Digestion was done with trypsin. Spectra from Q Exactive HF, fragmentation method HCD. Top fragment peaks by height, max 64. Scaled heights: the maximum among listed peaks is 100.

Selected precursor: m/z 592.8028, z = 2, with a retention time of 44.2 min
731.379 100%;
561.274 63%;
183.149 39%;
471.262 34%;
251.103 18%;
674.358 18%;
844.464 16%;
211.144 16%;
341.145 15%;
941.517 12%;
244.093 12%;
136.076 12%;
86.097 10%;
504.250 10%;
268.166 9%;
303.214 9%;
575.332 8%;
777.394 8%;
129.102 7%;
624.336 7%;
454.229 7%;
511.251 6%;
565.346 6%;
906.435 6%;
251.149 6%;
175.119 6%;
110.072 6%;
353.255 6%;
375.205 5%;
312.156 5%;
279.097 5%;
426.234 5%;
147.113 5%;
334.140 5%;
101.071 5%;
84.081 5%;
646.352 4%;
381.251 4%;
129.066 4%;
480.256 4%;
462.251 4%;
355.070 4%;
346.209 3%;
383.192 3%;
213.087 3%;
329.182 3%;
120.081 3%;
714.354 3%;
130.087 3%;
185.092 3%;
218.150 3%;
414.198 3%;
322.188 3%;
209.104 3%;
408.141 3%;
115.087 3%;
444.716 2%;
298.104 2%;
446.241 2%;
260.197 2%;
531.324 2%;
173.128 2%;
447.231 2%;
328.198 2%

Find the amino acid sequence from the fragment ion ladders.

The precursor at m/z 592.8028, charge 2+, has a neutral mass of 1183.591 Da.

From the C-terminus, the y series, with water plus one proton (19.018) as its origin:
y1 175.119: +156.101 = R
y 447.231: +272.112 = a gap of unknown composition
y 504.250: +57.019 = G
y 561.274: +57.024 = G
y 674.358: +113.084 = L/I
y 731.379: +57.021 = G
y 844.464: +113.085 = L/I
y 941.517: +97.053 = P
Intact peptide (MH+) less the final y ion: 243.08 = a gap consistent with D + Q, or E + N, or G + W

The b ions, taken from the N-terminus, build up from a proton (1.007):
b 129.066: +128.059 = a gap consistent with Q, or A + G
b 244.093: +115.027 = D
b 341.145: +97.052 = P
b 454.229: +113.084 = L/I
b 511.251: +57.022 = G
b 624.336: +113.085 = L/I

These singly charged ions give only part of the sequence: <gap 128.059>DPLGLGG<gap 272.112>R. Mass does not tell L from I, so L stands for either.

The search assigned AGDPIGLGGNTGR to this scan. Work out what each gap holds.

128.059 Da is AG, whose residues add up to 128.059.
272.112 Da is NTG, whose residues add up to 272.112.
Whole peptide: calculated 1183.595 Da, measured 1183.591.

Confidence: 99%
Assigned peaks:
  175.119 y1 +R
  447.231 y4 +NTG
  504.250 y5 +G
  561.274 y6 +G
  674.358 y7 +L
  731.379 y8 +G
  844.464 y9 +I
  941.517 y10 +P
  471.262 y10(2+)
  129.066 b2 +AG
  244.093 b3 +D
  341.145 b4 +P
  454.229 b5 +I
  511.251 b6 +G
  624.336 b7 +L
  714.354 y8-NH3
  101.071 a2
  426.234 a5
  183.149 internal-PI-CO
  185.092 internal-DP-CO
  211.144 internal-PI
  213.087 internal-DP
  268.166 internal-PIG
  381.251 internal-PIGL
  383.192 internal-GDPI
  86.097 Imm-L/I
Probably co-isolated: DYEMDLDKR, 2+, precursor 592.77. Ions: b2 279.097, y2 303.214, b3 408.141, y4 531.324, y5 646.352, y6 777.394, y7 906.435